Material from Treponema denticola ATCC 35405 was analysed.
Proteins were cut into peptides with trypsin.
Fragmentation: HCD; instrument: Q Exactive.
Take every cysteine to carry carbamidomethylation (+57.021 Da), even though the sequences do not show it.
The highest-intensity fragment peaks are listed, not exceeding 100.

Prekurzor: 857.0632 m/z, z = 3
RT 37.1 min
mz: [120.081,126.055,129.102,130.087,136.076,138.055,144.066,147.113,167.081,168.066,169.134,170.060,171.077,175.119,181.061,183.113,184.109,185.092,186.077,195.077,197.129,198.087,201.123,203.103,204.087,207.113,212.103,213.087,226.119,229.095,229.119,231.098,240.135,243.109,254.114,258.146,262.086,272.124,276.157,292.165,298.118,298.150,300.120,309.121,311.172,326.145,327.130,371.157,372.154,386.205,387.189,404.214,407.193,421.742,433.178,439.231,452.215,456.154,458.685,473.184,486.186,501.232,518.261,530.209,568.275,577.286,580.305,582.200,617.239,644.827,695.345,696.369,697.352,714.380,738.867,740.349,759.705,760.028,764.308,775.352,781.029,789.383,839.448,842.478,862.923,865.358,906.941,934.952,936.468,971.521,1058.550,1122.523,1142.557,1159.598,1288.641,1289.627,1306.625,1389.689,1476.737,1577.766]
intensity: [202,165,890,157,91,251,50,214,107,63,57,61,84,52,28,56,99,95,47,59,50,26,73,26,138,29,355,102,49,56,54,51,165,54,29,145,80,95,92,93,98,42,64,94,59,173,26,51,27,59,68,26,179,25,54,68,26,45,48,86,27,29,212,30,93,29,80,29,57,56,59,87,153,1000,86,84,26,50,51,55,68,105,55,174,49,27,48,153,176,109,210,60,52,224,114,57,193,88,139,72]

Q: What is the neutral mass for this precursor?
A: 2568.168 Da, from (m/z − 1.00728) × 3.

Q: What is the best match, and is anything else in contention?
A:
  IDPNNM(+15.99)GSFTSTETSEKPVNQEK (prob. 99%)

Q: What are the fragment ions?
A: Imm-F = 120.08, y1-18 = 129.10, y1-17 = 130.09, y1 = 147.11, internal-PV-28 = 169.13, internal-PN-28 = 184.11, internal-DP-28 = 185.09, internal-PV = 197.13, a2 = 201.12, internal-TE-28 = 203.10, internal-PN = 212.10, internal-DP = 213.09, internal-NN = 229.10, b2 = 229.12, internal-TE = 231.10, internal-NQ = 243.11, y2-18 = 258.15, internal-NM(+15.99) = 262.09, y2 = 276.16, internal-PVN = 311.17, internal-PNN = 326.15, internal-DPN = 327.13, internal-NQE = 372.15, y3-18 = 386.21, y3-17 = 387.19, y3 = 404.21, y7^2 = 421.74, internal-PVNQ = 439.23, internal-PNNM(+15.99) = 473.18, y4-17 = 501.23, y4 = 518.26, internal-PVNQE = 568.28, y10^2 = 580.31, internal-PNNM(+15.99)GS = 617.24, y11^2 = 644.83, y12^2 = 695.35, y6-18 = 696.37, y6-17 = 697.35, y6 = 714.38, y13^2 = 738.87, y21^3 = 781.03, y14^2 = 789.38, y7 = 842.48, y15^2 = 862.92, y17^2 = 934.95, y8 = 971.52, y9 = 1058.55, y20^2 = 1122.52, y10 = 1159.60, y11 = 1288.64, y12 = 1389.69, y13 = 1476.74, y14 = 1577.77